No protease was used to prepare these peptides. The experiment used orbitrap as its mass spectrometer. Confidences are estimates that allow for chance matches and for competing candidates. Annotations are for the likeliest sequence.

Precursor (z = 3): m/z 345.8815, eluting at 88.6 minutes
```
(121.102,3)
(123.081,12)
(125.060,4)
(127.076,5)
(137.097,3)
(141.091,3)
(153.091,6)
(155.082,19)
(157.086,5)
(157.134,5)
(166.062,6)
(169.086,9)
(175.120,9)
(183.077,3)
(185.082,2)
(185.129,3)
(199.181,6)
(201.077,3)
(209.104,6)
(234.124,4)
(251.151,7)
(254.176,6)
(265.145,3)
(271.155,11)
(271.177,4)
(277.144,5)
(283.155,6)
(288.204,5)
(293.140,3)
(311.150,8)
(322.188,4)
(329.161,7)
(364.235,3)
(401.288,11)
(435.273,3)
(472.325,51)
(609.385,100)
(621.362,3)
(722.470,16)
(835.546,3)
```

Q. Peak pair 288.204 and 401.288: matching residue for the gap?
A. With a residue mass of 113.084, leucine or isoleucine (L/I) matches the gap of 113.084.

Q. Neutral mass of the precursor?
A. M = (m/z − 1.00728) × 3 = 1034.623 Da.

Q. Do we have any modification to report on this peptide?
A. No, nothing to report.

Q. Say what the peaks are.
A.
  175.120 y1 +R
  288.204 y2 +L
  401.288 y3 +I
  472.325 y4 +A
  609.385 y5 +H
  722.470 y6 +I
  835.546 y7 +L
  271.177 y2-NH3
  183.077 b2-H2O
  157.134 internal AL-CO
  185.129 internal AL
  209.104 internal HA
  251.151 internal IH
  322.188 internal IHA
  364.235 internal LIH
  435.273 internal ALIH

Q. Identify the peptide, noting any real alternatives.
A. EALIHAILR - 0.98

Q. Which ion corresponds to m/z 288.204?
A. The identity of the m/z 288.204 peak is y2: the last 2 residues (LR), charge 1+.

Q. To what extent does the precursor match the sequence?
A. Referenced to the computed m/z of 345.8818, the error is -1.0 ppm.

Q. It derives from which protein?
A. Junction plakoglobin (JUP, P14923), residues 436 to 444.

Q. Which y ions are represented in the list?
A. y1, y2, y3, y4, y5, y6 and y7.